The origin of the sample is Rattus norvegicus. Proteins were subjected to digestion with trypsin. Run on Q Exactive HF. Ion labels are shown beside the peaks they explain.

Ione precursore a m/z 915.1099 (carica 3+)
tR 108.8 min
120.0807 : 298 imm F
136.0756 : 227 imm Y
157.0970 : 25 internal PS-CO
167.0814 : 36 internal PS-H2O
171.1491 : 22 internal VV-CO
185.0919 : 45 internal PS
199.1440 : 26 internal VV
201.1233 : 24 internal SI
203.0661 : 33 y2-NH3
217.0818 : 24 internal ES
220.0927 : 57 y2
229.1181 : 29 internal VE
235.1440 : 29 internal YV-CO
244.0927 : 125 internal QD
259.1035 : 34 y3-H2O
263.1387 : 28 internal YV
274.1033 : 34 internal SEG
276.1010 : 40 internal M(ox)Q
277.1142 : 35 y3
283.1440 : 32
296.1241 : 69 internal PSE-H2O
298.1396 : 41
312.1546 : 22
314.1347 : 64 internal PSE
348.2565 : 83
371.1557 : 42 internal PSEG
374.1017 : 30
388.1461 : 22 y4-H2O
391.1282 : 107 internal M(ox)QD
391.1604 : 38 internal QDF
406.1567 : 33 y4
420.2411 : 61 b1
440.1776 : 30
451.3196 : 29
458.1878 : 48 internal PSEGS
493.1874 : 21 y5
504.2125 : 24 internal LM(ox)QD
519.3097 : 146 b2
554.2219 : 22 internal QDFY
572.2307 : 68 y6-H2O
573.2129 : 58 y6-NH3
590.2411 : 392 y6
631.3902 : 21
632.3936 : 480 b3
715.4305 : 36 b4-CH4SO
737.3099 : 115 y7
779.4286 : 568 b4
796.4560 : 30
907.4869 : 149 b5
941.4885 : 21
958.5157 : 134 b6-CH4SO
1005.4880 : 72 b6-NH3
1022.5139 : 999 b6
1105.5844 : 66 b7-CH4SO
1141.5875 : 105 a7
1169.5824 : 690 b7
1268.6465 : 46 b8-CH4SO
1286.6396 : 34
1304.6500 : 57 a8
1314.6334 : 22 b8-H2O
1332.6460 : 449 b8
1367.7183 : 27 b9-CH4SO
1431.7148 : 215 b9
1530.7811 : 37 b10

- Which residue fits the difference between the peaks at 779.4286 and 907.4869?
  Gap: 128.0583 | Match: glutamine (Q) | Residue mass: 128.0586

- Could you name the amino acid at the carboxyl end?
  Asparagine [N].

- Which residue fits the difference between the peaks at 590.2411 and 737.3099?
  The match is phenylalanine (F): gap 147.0688, residue mass 147.0684.

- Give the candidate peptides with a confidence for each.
  * (tmtpro)-DVLM(ox)QDFYVVESIFFPSEGSN (confidence 99%)